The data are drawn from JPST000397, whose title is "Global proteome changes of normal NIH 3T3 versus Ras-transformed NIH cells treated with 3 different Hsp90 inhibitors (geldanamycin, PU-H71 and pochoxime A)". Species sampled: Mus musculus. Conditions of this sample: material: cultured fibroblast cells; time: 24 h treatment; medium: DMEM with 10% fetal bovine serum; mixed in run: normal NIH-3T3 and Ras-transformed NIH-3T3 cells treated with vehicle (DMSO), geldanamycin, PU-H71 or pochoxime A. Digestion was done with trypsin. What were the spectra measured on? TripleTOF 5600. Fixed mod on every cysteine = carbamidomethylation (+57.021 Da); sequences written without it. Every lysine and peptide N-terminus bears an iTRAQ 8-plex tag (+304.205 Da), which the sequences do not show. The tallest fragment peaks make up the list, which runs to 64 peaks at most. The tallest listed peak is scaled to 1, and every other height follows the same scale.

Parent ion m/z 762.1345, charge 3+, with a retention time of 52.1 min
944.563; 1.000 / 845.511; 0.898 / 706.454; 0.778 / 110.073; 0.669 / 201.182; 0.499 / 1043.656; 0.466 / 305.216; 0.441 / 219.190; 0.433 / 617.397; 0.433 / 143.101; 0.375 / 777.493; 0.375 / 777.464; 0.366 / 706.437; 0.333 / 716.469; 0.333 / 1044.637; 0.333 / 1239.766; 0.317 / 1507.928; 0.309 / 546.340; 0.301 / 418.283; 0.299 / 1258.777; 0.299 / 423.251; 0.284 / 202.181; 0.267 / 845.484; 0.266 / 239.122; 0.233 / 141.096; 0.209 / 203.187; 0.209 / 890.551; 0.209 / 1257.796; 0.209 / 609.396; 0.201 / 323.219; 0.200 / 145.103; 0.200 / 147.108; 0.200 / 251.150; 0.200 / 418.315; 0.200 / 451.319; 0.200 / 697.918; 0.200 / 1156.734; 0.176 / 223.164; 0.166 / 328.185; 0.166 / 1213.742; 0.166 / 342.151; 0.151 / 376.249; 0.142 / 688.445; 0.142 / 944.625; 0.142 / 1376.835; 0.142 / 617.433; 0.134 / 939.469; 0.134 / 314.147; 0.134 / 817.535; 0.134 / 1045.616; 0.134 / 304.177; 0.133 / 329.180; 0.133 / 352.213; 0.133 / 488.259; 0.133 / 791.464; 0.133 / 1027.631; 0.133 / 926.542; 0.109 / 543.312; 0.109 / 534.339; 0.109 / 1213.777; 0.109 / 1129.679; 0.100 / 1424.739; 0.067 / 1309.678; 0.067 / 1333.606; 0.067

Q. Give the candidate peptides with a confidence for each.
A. LQAVEVVITHLAPGTK
Confidence in the match: very high, 99%

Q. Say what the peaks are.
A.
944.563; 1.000 [b6] / 845.511; 0.898 [b5] / 706.454; 0.778 [?] / 110.073; 0.669 [imm(H)] / 201.182; 0.499 [?] / 1043.656; 0.466 [b7] / 305.216; 0.441 [whole tag] / 219.190; 0.433 [?] / 617.397; 0.433 [b3] / 143.101; 0.375 [?] / 777.493; 0.375 [?] / 777.464; 0.366 [y5] / 706.437; 0.333 [y4] / 716.469; 0.333 [b4] / 1044.637; 0.333 [?] / 1239.766; 0.317 [b9-H2O] / 1507.928; 0.309 [b11] / 546.340; 0.301 [?] / 418.283; 0.299 [?] / 1258.777; 0.299 [?] / 423.251; 0.284 [?] / 202.181; 0.267 [?] / 845.484; 0.266 [?] / 239.122; 0.233 [?] / 141.096; 0.209 [?] / 203.187; 0.209 [?] / 890.551; 0.209 [y6] / 1257.796; 0.209 [b9] / 609.396; 0.201 [y3] / 323.219; 0.200 [?] / 145.103; 0.200 [?] / 147.108; 0.200 [?] / 251.150; 0.200 [int. HL] / 418.315; 0.200 [?] / 451.319; 0.200 [y1] / 697.918; 0.200 [b10++] / 1156.734; 0.176 [b8] / 223.164; 0.166 [?] / 328.185; 0.166 [?] / 1213.742; 0.166 [?] / 342.151; 0.151 [?] / 376.249; 0.142 [?] / 688.445; 0.142 [y4-H2O] / 944.625; 0.142 [?] / 1376.835; 0.142 [b10-H2O] / 617.433; 0.134 [?] / 939.469; 0.134 [?] / 314.147; 0.134 [?] / 817.535; 0.134 [?] / 1045.616; 0.134 [?] / 304.177; 0.133 [?] / 329.180; 0.133 [?] / 352.213; 0.133 [?] / 488.259; 0.133 [?] / 791.464; 0.133 [?] / 1027.631; 0.133 [y7] / 926.542; 0.109 [?] / 543.312; 0.109 [?] / 534.339; 0.109 [?] / 1213.777; 0.109 [?] / 1129.679; 0.100 [?] / 1424.739; 0.067 [?] / 1309.678; 0.067 [?] / 1333.606; 0.067 [?]

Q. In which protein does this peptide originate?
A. Calcium-regulated heat stable protein 1 (Carhsp1, Q9CR86), residues 122 to 137.

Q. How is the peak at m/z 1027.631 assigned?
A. m/z 1027.631 is assigned as y7, that is, the last 7 residues (HLAPGTK), charge 1+.

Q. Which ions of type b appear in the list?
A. b3, b4, b5, b6, b7, b8, b9, b10 and b11.